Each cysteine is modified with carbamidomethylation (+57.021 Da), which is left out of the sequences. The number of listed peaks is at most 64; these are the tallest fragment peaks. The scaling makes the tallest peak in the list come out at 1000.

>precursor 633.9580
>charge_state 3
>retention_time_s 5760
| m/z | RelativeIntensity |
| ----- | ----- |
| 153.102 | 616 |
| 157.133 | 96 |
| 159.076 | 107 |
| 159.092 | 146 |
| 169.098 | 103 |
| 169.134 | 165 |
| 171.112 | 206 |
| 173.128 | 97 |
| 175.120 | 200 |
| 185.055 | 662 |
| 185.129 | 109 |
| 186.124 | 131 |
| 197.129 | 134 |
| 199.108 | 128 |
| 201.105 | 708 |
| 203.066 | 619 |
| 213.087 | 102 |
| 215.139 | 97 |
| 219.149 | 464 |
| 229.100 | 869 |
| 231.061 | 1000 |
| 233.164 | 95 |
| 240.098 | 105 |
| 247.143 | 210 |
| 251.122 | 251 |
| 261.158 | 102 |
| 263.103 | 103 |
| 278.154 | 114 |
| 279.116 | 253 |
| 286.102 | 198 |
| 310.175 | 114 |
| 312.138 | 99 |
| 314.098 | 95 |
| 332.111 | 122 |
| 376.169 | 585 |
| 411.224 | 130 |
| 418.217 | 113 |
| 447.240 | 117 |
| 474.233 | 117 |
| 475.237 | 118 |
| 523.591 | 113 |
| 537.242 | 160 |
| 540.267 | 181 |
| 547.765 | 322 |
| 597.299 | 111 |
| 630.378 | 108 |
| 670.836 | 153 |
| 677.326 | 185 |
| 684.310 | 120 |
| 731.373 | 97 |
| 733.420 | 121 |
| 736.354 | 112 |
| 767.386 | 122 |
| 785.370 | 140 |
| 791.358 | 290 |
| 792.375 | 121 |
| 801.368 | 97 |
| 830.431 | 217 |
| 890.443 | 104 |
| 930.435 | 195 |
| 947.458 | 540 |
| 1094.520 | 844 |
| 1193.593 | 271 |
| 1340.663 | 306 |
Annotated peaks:
| m/z | ion |
|---|---|
| 203.066 | a2 |
| 231.061 | b2 |
| 310.175 | y2 |
| 314.098 | b3-H2O |
| 332.111 | b3 |
| 376.169 | internal-PMF |
| 411.224 | y3 |
| 474.233 | y8++ |
| 475.237 | internal-PMFV |
| 523.591 | y13+++ |
| 540.267 | y4 |
| 547.765 | y9++ |
| 597.299 | y10++ |
| 670.836 | y11++ |
| 677.326 | y5 |
| 736.354 | y12++ |
| 791.358 | y6 |
| 890.443 | y7 |
| 930.435 | y8-NH3 |
| 947.458 | y8 |
| 1094.520 | y9 |
| 1193.593 | y10 |
| 1340.663 | y11 |
Proposed peptide: DDTPMFVFGVNHETYK
Confidence in the match: firm, 99%
Theoretical neutral mass: 1898.8509 Da; Precursor mass error: +0.7 ppm; Matched intensity: 45%; Cleavages seen: 13 of 15; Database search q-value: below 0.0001; Protein match: Glyceraldehyde-3-phosphate dehydrogenase (cbbG2, Q1LJ24); Measured neutral mass: 1898.852 Da

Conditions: Taxonomy: Cupriavidus metallidurans CH34. The sample: medium: Tris-buffered mineral salt medium with sodium gluconate. Proteolytic enzyme: trypsin. Precursors were fragmented using HCD; instrument: Orbitrap Exploris 480.